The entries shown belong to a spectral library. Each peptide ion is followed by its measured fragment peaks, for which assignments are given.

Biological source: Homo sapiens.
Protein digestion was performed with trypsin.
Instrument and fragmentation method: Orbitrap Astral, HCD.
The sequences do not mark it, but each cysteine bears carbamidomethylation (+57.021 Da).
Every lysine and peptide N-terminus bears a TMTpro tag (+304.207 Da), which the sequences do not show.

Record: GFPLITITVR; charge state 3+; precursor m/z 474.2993
120.080 10 immonium F
158.093 16 y1-NH3
173.127 7
175.119 35 y1
183.110 8
183.147 7
199.106 6
199.625 5
215.138 12
233.181 7
272.162 10
286.180 6 y5-H2O^2
314.180 7
324.232 6
328.678 8
329.622 9
351.148 10
351.733 9 y6^2
357.225 6 y3-H2O
362.234 16 b1
375.234 11 y3
390.964 6
408.647 10
433.248 6
455.282 8
481.306 19 a2
509.303 100 b2
517.299 5
521.308 6
535.270 6
542.205 5
560.656 6
572.248 8
589.363 83 y5
590.374 17
599.350 7
637.192 5
642.372 15
666.687 16
677.768 10
690.706 24
691.447 13 a4
693.711 27
693.876 24
693.964 13
695.067 17
696.400 15
702.454 22 y6
719.442 24 b4
727.629 14
736.382 25
755.351 27
762.408 6
789.753 13
789.923 6
812.427 14
832.545 13
847.273 26
857.945 14
867.960 13
891.173 28
891.229 12
901.851 30
1015.861 15
Match confidence: near certain

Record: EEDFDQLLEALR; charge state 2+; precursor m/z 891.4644
120.081 33 immonium F
141.102 11
157.133 14
158.091 9 y1-NH3
175.119 29 y1
178.167 10
201.088 9
216.096 9
230.170 20
232.179 15
271.177 10 y2-NH3
284.123 8
314.170 24 int. LEA
376.226 12
394.175 10
395.160 8
406.262 8 a1
418.299 13
434.259 14 b1
445.788 8
474.199 10
522.780 8
547.340 9
562.262 10
606.348 8
678.331 13 b3
682.235 8
682.428 13
685.874 14
720.478 9
724.242 11
764.459 13
776.480 11
782.452 10
791.493 9
795.364 10
800.391 13
825.396 18 b4
826.005 24
841.830 9
842.507 100 y7
877.099 12
882.454 17 prec-H2O^2
883.963 12
884.749 52
940.416 24 b5
1068.477 13 b6
1104.605 45 y9
1113.482 8
1169.509 10
1181.571 16 b7
1193.290 23
1327.383 18
1348.677 9 y11
1408.708 11
1517.851 9
1604.767 8
1606.774 12
1609.778 10
1620.785 21
1621.787 49
1624.839 23
1624.923 9
1627.821 13
Match confidence: near certain